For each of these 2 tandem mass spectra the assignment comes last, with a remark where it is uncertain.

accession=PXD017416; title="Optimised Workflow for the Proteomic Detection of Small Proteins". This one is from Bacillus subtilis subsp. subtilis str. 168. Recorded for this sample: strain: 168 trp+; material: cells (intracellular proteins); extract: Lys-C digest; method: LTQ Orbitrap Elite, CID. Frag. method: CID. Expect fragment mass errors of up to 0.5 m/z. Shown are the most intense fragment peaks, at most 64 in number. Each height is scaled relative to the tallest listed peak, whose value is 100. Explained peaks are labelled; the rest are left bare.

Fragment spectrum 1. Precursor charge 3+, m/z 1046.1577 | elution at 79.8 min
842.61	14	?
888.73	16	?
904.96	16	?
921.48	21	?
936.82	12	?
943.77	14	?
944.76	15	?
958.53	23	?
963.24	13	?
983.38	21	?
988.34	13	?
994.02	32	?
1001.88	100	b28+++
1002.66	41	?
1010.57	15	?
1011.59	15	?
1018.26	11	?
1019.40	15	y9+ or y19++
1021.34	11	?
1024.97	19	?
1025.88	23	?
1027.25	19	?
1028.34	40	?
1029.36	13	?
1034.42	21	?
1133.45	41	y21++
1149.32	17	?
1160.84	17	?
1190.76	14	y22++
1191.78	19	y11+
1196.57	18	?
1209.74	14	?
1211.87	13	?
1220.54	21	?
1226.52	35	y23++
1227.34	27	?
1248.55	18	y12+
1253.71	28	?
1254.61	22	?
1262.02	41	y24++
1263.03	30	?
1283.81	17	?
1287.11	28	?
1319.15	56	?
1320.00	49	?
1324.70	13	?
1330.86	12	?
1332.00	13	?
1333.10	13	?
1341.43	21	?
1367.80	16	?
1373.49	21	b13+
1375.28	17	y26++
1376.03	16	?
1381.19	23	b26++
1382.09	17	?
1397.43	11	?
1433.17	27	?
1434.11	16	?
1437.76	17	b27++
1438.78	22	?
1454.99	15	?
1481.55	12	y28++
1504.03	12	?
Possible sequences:
1. [+27.9949]-M[+15.9949]PDLNAADVEAAMRMVEGTARSMGIVIED | 80%

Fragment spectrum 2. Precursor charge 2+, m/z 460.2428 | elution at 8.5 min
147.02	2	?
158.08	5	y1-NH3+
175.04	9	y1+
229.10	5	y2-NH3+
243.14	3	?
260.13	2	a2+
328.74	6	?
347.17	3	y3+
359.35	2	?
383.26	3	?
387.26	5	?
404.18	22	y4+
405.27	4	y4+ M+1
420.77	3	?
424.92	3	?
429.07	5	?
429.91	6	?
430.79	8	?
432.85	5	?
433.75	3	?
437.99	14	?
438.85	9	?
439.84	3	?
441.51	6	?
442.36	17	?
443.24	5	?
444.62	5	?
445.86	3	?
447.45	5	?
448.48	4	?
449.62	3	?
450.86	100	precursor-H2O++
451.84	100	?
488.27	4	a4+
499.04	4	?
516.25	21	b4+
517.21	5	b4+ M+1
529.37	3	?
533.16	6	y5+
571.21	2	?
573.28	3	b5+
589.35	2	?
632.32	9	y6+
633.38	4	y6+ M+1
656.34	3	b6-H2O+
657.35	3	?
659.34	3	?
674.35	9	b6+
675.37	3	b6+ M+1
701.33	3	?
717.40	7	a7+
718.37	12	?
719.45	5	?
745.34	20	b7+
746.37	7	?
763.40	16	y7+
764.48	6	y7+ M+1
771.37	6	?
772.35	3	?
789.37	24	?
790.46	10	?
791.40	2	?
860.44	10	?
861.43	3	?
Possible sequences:
1. RMVEGTAR | 99%